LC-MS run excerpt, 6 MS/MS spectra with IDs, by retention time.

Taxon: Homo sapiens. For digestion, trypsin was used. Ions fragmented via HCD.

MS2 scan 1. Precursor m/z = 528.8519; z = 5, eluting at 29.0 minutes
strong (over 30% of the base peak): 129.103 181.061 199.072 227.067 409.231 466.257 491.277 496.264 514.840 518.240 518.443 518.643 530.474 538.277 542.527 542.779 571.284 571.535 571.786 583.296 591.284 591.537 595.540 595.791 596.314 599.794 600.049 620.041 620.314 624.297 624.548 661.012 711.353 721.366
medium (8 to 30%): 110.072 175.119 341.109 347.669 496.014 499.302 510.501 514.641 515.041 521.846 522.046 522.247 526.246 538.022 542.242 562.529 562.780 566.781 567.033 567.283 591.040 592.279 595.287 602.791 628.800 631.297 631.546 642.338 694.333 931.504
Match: EDNDGEGHARPQSGMKPLTEGMRK
Estimated probability: 90%
Elemental formula: C106H174N36O39S2
Error: +1.9 ppm
Neutral mass: 2639.223 Da
Annotated peaks: 110.07: Imm-H, 129.10: y1-H2O+, 227.07: b2-H2O+, 341.11: b3-H2O+, 466.26: y8++, 491.28: y4+, 596.31: y16+++, 620.31: y5+, 661.01: y18+++, 721.37: y6+, 931.50: y8+

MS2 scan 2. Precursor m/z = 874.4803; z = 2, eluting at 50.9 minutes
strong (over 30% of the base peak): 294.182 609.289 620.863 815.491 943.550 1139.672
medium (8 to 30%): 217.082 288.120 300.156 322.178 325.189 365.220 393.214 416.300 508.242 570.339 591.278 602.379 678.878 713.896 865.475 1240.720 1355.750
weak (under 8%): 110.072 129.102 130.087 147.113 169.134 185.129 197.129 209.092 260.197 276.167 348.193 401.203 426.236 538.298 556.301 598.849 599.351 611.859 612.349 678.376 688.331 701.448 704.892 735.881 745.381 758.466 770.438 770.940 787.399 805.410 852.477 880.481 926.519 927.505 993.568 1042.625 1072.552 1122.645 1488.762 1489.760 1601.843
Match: (pyro)-QPLADTPVQGGVWRIK
Estimated probability: 99%
Elemental formula: C80H126N22O22
Error: +2.5 ppm
Neutral mass: 1746.946 Da
Annotated peaks: 129.10: y1-H2O+, 130.09: y1-NH3+, 147.11: y1+, 169.13: internal PV-CO, 185.13: internal LA, 197.13: internal PV, 209.09: b2+, 217.08: internal DT, 260.20: y2+, 288.12: internal ADT, 294.18: a3+, 300.16: internal LAD, 322.18: b3+, 325.19: internal PVQ, 365.22: a4+, 393.21: b4+, 401.20: internal LADT, 416.30: y3+, 426.24: internal TPVQ, 508.24: b5+, 538.30: internal PVQGGV, 570.34: y10++, 591.28: b6-H2O+, 602.38: y4+, 609.29: b6+, 611.86: y11-H2O++, 612.35: y11-NH3++, 620.86: y11++, 678.38: y12++, 678.88: y12++ isotope, 688.33: b7-H2O+, 701.45: y5+, 704.89: y13-H2O++, 713.90: y13++, 735.88: b14-H2O++, 758.47: y6+, 770.44: y14++, 770.94: y14++ isotope, 787.40: b8-H2O+, 805.41: b8+, 815.49: y7+, 865.48: prec-H2O++, 926.52: y8-NH3+, 943.55: y8+, 1042.63: y9+, 1122.65: y10-NH3+, 1139.67: y10+, 1240.72: y11+, 1355.75: y12+, 1488.76: b14+, 1489.76: b14+ isotope, 1601.84: b15+

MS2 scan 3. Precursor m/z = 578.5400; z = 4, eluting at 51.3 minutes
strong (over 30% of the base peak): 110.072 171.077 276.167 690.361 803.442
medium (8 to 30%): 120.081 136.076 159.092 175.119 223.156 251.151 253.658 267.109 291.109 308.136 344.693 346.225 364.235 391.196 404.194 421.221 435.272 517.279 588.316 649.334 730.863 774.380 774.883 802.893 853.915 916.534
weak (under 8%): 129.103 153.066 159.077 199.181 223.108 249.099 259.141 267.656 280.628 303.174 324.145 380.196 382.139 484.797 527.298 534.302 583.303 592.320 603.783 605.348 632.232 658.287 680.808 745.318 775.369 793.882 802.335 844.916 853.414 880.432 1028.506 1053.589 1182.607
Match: (ac)-EHILATGSYDEHILLWDTR
Estimated probability: 99%
Elemental formula: C104H155N27O33
Error: +1.2 ppm
Neutral mass: 2310.131 Da
Annotated peaks: 110.07: Imm-H, 136.08: Imm-Y, 159.08: internal TG, 159.09: Imm-W, 175.12: y1+, 223.16: internal HI-CO, 249.10: internal EH-H2O, 251.15: internal HI, 259.14: y2-NH3+, 267.11: internal EH, 276.17: y2+, 280.63: y4-NH3++, 291.11: b2-H2O+, 364.24: internal HIL, 380.20: internal EHI, 382.14: internal DEH, 391.20: y3+, 404.19: b3-H2O+, 435.27: internal HILA, 517.28: b4-H2O+, 527.30: y8++, 583.30: y9-NH3++, 588.32: b5-H2O+, 649.33: y10++, 690.36: y5+, 730.86: y11++, 774.38: y12++, 774.88: y12++ isotope, 793.88: y13-H2O++, 802.89: y13++, 803.44: y6+, 853.41: y14++, 853.92: y14++ isotope, 880.43: y15-NH3++, 916.53: y7+, 1053.59: y8+

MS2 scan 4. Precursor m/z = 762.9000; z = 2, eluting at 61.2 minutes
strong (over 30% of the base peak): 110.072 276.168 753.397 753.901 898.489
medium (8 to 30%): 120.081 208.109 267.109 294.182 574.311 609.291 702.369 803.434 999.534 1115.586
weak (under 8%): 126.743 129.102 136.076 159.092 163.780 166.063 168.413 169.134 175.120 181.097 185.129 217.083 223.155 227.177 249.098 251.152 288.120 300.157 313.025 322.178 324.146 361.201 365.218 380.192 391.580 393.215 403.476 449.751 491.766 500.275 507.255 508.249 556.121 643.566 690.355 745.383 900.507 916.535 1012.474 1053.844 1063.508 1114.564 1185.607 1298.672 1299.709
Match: QPLADTPVQGGVWR picked at isotope +1
Estimated probability: 90%
Elemental formula: C68H106N20O20
Neutral mass: 1523.785 Da (M+1 peak)
Annotated peaks: 159.09: Imm-W, 175.12: y1+, 185.13: internal LA, 208.11: b2-H2O+, 217.08: internal DT, 288.12: internal ADT, 300.16: internal LAD, 322.18: b3-NH3+, 361.20: y2+, 393.22: b4-NH3+, 449.75: y8++, 491.77: y9-NH3++, 500.28: y9++, 507.26: b5-H2O+, 508.25: b5-NH3+, 574.31: y5+, 609.29: b6-NH3+, 702.37: y6+, 753.40: prec-H2O++, 753.90: prec-NH3++, 898.49: y8+, 999.53: y9+, 1114.56: y10+, 1185.61: y11+, 1298.67: y12+

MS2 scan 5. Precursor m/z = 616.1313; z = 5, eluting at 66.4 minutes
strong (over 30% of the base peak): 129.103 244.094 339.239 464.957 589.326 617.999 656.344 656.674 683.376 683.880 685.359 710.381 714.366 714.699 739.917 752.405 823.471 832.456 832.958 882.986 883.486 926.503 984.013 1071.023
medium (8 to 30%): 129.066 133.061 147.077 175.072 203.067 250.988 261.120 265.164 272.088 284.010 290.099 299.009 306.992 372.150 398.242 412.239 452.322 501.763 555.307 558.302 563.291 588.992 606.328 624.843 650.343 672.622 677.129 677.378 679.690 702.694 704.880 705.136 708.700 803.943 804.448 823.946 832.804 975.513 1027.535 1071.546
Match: AGDQPLKIISSDSTGQLHLLMVNETRPR
Estimated probability: 99%
Elemental formula: C131H222N40O43S
Error: +2.1 ppm
Neutral mass: 3075.620 Da
Annotated peaks: 129.07: b2+, 147.08: internal SS-CO, 175.07: internal SS, 203.07: internal SD, 244.09: b3+, 265.16: y4++, 272.09: internal SSD-H2O, 290.10: internal SSD, 339.24: internal PLK, 372.15: b4+, 412.24: b8++, 452.32: internal PLKI, 501.76: y8++, 555.31: y14+++, 558.30: y9++, 588.99: y15+++, 589.33: y15+++ isotope, 606.33: y10-NH3++, 618.00: y16+++, 656.34: y17+++, 656.67: y17+++ isotope, 683.38: y11++, 683.88: y11++ isotope, 685.36: y18+++, 710.38: b7+, 714.37: y19+++, 714.70: y19+++ isotope, 739.92: y12++, 803.94: y13++, 823.47: b8+, 823.95: y14-NH3++, 832.46: y14++, 832.96: y14++ isotope, 882.99: y15++, 883.49: y15++ isotope, 926.50: y16++, 975.51: y17-NH3++, 984.01: y17++, 1027.54: y18++

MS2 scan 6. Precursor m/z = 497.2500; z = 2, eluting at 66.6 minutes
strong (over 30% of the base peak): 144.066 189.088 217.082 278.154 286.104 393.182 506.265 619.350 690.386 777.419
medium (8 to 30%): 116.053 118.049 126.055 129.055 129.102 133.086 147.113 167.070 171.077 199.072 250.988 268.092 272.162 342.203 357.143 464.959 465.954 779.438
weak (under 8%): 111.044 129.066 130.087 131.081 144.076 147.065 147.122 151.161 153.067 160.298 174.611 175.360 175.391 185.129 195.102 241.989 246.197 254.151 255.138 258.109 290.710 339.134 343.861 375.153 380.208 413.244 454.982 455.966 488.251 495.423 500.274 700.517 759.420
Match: DTSAILDMK
Estimated probability: 99%
Elemental formula: C41H72N10O16S
Error: +0.6 ppm
Neutral mass: 992.485 Da
Annotated peaks: 129.10: y1-H2O+, 130.09: y1-NH3+, 147.11: y1+, 185.13: internal AI, 189.09: a2+, 199.07: b2-H2O+, 217.08: b2+, 254.15: internal SAI-H2O, 272.16: internal SAI, 278.15: y2+, 286.10: b3-H2O+, 342.20: internal ILD, 357.14: b4-H2O+, 375.15: b4+, 380.21: y7-H2O++, 393.18: y3+, 413.24: internal AILD, 488.25: y4-H2O+, 506.27: y4+, 619.35: y5+, 690.39: y6+, 777.42: y7+